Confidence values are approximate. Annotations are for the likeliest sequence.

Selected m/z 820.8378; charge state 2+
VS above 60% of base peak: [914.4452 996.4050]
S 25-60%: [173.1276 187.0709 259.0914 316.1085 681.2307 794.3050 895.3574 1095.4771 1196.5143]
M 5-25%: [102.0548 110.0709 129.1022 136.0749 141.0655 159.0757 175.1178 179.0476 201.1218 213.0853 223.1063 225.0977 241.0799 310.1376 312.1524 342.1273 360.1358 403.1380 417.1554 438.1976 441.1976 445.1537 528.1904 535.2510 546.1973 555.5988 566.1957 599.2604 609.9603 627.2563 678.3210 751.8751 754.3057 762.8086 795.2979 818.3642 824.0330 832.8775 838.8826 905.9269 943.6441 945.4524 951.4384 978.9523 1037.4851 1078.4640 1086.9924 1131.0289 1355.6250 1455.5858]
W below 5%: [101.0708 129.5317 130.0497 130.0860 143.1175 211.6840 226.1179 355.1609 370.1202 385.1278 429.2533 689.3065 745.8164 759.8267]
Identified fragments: 996.41 = y8, 316.11 = b3, 895.36 = y7, 187.07 = b2, 1095.48 = y9, 681.23 = y5, 259.09 = EE internal, 794.31 = y6, 173.13 = TV-CO internal, 1196.51 = y10, 403.14 = y3, 627.26 = b6-H2O, 159.08 = a2, 102.05 = imm. E, 136.07 = imm. Y, 241.08 = EE-H2O internal, 342.13 = EET-H2O internal, 201.12 = TV internal, 179.05 = y1, 110.07 = imm. H, 566.20 = y4, 528.19 = b5-H2O, 225.10 = SH internal, 445.15 = b4, 360.14 = EET internal, 546.20 = b5, 385.13 = y3-H2O
Peptide call: GEEETVTTLDYSHC(cam)
Match confidence: firm, 99%
Other contenders: none close
Mods: carbamidomethylation on C14 | Elemental formula: C67H101N17O29S | Theoretical neutral mass: 1639.6672 Da | Intensity explained: 61% | Protein match: Erbin (ERBIN, Q96RT1) | Position in protein: 19-32 | Precursor neutral mass: 1639.661 Da

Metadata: The sample is from Homo sapiens. Precursor fragmentation: HCD.